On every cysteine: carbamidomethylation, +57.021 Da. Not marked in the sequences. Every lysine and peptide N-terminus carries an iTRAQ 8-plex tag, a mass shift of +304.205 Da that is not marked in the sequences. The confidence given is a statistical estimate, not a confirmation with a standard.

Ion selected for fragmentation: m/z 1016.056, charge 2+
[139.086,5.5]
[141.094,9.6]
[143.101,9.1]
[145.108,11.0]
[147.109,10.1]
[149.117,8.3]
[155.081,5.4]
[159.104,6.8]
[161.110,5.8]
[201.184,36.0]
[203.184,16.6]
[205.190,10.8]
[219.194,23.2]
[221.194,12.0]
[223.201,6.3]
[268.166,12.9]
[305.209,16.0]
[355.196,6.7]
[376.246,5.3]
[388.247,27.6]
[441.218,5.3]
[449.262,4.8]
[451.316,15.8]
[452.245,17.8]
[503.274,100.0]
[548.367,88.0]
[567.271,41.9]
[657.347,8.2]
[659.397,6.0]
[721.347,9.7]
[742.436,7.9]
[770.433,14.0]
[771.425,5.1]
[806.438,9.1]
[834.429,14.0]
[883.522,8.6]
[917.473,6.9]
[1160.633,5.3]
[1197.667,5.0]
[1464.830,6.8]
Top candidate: M(ox)DPGILSSSFQPK
How sure: very high, 99%
Mods: oxidation on M1 | Chemical formula: C76[13C]14H147N21[15N]2O27S | Theoretical neutral mass: 2030.0968 Da | Cleavages seen: 6 of 12 | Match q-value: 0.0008 | From protein: H/ACA ribonucleoprotein complex subunit (PTTT1_LOCUS2394, A0A8J9X2L0) | Protein positions: 57-69 | Stretches of unproven order: P3-G4, L6-Q11
Interpreted peaks:
[139.086,5.5] <?>
[141.094,9.6] <?>
[143.101,9.1] <?>
[145.108,11.0] <?>
[147.109,10.1] <?>
[149.117,8.3] <?>
[155.081,5.4] <?>
[159.104,6.8] <?>
[161.110,5.8] <?>
[201.184,36.0] <?>
[203.184,16.6] <?>
[205.190,10.8] <?>
[219.194,23.2] <?>
[221.194,12.0] <?>
[223.201,6.3] <?>
[268.166,12.9] <PGI internal>
[305.209,16.0] <tag ion>
[355.196,6.7] <?>
[376.246,5.3] <?>
[388.247,27.6] <?>
[441.218,5.3] <?>
[449.262,4.8] <?>
[451.316,15.8] <y1>
[452.245,17.8] <b1>
[503.274,100.0] <b2-CH4SO>
[548.367,88.0] <y2>
[567.271,41.9] <b2>
[657.347,8.2] <b4-CH4SO>
[659.397,6.0] <y3-NH3>
[721.347,9.7] <b4>
[742.436,7.9] <?>
[770.433,14.0] <b5-CH4SO>
[771.425,5.1] <?>
[806.438,9.1] <a5>
[834.429,14.0] <b5>
[883.522,8.6] <?>
[917.473,6.9] <?>
[1160.633,5.3] <?>
[1197.667,5.0] <y8>
[1464.830,6.8] <y11>

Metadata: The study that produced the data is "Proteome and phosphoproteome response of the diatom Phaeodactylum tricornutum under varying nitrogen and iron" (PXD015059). Species: Phaeodactylum tricornutum. Sample conditions: material: cells. The digestion used trypsin. Spectrometer: LTQ Orbitrap Velos.